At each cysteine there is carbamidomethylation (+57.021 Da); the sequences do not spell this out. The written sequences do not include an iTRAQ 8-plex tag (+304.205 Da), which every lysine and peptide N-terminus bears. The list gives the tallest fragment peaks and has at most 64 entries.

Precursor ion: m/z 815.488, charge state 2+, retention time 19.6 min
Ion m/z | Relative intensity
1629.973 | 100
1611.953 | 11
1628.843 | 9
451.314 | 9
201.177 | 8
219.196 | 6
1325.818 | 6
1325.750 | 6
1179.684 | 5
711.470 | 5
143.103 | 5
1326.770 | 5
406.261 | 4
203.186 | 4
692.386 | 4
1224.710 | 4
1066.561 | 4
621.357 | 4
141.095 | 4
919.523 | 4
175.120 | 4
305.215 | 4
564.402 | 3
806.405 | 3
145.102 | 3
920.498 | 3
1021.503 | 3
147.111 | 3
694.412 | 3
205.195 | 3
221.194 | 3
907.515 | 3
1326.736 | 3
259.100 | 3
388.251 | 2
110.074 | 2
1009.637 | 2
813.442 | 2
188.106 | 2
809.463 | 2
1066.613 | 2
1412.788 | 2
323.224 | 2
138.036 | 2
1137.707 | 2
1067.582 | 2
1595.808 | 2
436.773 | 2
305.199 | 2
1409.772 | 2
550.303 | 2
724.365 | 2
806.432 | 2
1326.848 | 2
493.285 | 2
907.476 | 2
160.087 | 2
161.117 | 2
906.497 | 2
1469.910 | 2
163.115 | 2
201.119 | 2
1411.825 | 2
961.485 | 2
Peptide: TSGAANIFIK
Posterior probability: 99%
Modified residues: only the fixed ones; Calculated mass: 1628.9711 Da; Share of listed intensity explained: 49%; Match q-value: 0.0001; Measured neutral mass: 1628.961 Da
Assignments: 305.215 = whole tag | 406.261 = b(1) | 451.314 = y(1) | 493.285 = b(2) | 564.402 = y(2) | 621.357 = b(4) | 692.386 = b(5) | 711.470 = y(3) | 806.432 = b(6) | 919.523 = b(7) | 1009.637 = y(6) | 1137.707 = y(8) | 1179.684 = b(9) | 1224.710 = y(9) | 1629.973 = parent

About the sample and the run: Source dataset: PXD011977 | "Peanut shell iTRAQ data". Taxon: Arachis hypogaea. Proteolysis was carried out with trypsin. Analysis was carried out on TripleTOF 5600.